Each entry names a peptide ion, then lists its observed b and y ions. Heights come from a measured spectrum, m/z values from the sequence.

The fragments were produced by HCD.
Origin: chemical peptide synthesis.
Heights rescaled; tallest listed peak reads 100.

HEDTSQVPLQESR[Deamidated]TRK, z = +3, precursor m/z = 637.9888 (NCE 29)
(147.113,33) y1
(267.109,16) b2
(399.175,9) b7++
(447.701,10) b8++
(558.312,82) y9++
(570.215,8) b5
(698.274,92) b6
(777.421,9) y6
(797.342,100) b7
(823.429,29) y14++
(887.950,14) y15++
(905.480,25) y7
(1115.617,80) y9

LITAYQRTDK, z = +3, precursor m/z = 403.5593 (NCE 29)
(147.113,12) y1
(227.175,14) b2
(262.140,4) y2
(363.187,2) y3
(405.709,45) y6++
(441.227,36) y7++
(491.751,100) y8++
(519.289,11) y4
(548.293,14) y9++
(647.347,29) y5
(810.410,71) y6
(881.448,24) y7
(982.495,8) y8

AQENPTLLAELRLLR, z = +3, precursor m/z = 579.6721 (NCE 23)
(200.103,27) b2
(329.146,6) b3
(435.780,1) y7++
(443.188,4) b4
(492.322,3) y8++
(548.864,2) y9++
(599.388,2) y10++
(647.914,44) y11++
(704.935,31) y12++
(769.457,100) y13++

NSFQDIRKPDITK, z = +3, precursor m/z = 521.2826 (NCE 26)
(147.113,5) y1
(202.082,19) b2
(248.160,3) y2
(287.166,1) y5++
(349.151,6) b3
(361.245,7) y3
(429.264,2) y7++
(485.806,59) y8++
(495.262,2) b8++
(543.319,11) y9++
(573.324,6) y5
(592.236,3) b5
(601.302,3) b10++
(607.349,36) y10++
(680.883,100) y11++
(708.367,2) b12++
(724.399,55) y12++